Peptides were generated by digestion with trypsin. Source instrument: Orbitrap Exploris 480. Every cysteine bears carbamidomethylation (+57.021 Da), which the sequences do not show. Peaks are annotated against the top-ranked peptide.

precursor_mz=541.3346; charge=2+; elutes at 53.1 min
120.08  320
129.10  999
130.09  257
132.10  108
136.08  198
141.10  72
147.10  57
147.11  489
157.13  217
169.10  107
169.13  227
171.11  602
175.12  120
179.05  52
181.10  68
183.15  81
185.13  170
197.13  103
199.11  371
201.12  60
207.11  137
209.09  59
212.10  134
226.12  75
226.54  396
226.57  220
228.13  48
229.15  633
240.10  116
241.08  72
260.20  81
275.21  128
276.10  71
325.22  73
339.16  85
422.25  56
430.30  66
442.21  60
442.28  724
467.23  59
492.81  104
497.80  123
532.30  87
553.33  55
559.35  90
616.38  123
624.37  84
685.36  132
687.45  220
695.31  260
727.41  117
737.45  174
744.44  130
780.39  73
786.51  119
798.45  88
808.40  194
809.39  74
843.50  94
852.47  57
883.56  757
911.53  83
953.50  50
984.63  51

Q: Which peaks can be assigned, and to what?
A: 147.11 [y1 +K], 260.20 [y2 +L], 430.30 [y4 +VA], 559.35 [y5 +E], 687.45 [y6 +K], 786.51 [y7 +V], 883.56 [y8 +P], 442.28 [y8++], 492.81 [y9++ +T], 199.11 [b2 +PT], 129.10 [y1-H2O], 130.09 [y1-NH3], 181.10 [b2-H2O], 171.11 [a2], 325.22 [internal PVK], 553.33 [internal PVKEV], 624.37 [internal PVKEVA]

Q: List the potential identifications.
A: PTPVKEVALK
Conf.: very strong, 99%
Alternatives: none in contention

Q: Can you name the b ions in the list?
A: b2.

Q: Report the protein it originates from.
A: Methionyl-tRNA formyltransferase (fmt, A0ABX5QRN6), residues 54 to 63.

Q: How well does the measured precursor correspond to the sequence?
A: The theoretical m/z is 541.3344, which gives an error of +0.3 ppm.